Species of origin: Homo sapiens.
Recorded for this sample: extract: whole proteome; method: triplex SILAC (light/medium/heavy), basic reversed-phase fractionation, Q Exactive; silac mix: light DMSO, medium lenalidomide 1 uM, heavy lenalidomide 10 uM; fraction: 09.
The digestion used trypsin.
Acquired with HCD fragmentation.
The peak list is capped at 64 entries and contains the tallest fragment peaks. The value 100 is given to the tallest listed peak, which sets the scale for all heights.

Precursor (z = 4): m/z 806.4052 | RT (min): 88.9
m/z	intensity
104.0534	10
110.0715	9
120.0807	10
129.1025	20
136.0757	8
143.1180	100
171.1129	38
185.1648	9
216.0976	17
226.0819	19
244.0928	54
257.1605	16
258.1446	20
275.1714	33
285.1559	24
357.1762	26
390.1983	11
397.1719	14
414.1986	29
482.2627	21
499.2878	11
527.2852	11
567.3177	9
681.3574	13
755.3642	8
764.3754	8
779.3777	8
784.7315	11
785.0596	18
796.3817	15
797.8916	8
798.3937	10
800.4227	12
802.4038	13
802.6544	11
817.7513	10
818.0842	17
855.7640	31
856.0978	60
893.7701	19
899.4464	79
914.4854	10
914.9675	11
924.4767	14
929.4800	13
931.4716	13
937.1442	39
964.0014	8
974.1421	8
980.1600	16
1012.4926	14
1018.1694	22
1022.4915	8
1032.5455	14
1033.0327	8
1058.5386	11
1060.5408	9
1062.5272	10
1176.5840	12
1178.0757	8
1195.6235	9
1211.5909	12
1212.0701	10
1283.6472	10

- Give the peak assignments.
  104.0534: M immonium, 110.0715: H immonium, 120.0807: F immonium, 129.1025: y1-H2O, 136.0757: Y immonium, 143.1180: a2, 171.1129: b2, 216.0976: int(NE-CO), 226.0819: int(NE-H2O), 244.0928: int(NE), 257.1605: a3, 258.1446: y2-NH3, 275.1714: y2, 285.1559: b3, 357.1762: int(LNE), 390.1983: y3, 397.1719: b4-NH3, 414.1986: b4, 499.2878: a5, 527.2852: b5, 681.3574: y5, 784.7315: y19+++, 785.0596: y19+++ isotope, 796.3817: y6, 800.4227: y13++, 817.7513: y20+++, 818.0842: y20+++ isotope, 855.7640: y21+++, 856.0978: y21+++ isotope, 899.4464: y22+++, 914.4854: y15++, 924.4767: y7, 937.1442: y23+++, 964.0014: y16++, 980.1600: y24+++, 1018.1694: y25+++, 1032.5455: y17++, 1176.5840: y19++, 1195.6235: y10

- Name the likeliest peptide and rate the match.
  GLNELMNVC[+57.0215]QHVLDKFEASIKDYKDQK (99%)

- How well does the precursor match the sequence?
  That is an error of +2.1 ppm, since the calculated m/z is 806.4035.